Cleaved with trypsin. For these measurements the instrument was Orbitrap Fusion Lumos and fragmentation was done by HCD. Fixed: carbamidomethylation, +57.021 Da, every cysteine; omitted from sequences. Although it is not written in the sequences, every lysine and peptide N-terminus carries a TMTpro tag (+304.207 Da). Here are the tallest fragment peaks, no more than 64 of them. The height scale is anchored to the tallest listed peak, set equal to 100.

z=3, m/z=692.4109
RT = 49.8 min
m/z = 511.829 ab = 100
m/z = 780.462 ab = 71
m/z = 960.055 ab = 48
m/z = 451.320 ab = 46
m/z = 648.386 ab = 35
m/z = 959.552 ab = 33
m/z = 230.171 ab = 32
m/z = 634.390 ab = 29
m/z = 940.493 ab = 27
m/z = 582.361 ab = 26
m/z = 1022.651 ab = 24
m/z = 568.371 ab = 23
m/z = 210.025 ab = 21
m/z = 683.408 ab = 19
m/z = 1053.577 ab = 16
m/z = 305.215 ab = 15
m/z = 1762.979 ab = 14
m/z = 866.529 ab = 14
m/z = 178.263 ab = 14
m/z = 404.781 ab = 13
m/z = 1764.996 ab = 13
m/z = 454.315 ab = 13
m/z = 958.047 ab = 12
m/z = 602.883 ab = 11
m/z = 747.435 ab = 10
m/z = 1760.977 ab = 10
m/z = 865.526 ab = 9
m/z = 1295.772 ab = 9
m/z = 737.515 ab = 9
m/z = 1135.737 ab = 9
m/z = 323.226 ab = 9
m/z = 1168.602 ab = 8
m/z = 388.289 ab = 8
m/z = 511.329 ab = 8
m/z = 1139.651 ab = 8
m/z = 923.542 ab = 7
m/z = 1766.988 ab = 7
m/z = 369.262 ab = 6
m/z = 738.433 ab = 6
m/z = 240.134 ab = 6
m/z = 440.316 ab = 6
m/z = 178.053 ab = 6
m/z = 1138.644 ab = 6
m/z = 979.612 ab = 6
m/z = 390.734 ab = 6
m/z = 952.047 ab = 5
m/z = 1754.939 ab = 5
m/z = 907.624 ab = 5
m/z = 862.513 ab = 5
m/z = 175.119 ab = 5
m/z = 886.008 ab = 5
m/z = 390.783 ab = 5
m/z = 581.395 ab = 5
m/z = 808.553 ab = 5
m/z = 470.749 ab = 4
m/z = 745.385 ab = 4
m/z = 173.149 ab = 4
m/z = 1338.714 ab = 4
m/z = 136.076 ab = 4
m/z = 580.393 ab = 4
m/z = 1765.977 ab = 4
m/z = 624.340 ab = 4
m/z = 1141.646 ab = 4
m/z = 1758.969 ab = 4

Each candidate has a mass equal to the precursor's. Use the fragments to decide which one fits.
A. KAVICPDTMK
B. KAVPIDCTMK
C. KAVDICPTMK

C - KAVDICPTMK. How many b and y ions does each candidate match? 12 for A, 12 for B and 23 for C.

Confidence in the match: 99%
Ion assignments: 451.320 is y1, 582.361 is y2, 683.408 is y3, 780.462 is y4, 390.734 is y4²⁺, 940.493 is y5, 470.749 is y5²⁺, 1053.577 is y6, 1168.602 is y7, 1338.714 is y9, 737.515 is b1, 369.262 is b1²⁺, 808.553 is b2, 404.781 is b2²⁺, 907.624 is b3, 454.315 is b3²⁺, 1022.651 is b4, 511.829 is b4²⁺, 1135.737 is b5, 568.371 is b5²⁺, 1295.772 is b6, 648.386 is b6²⁺, 747.435 is b8²⁺, 738.433 is b8-H2O²⁺, 305.215 is intact tag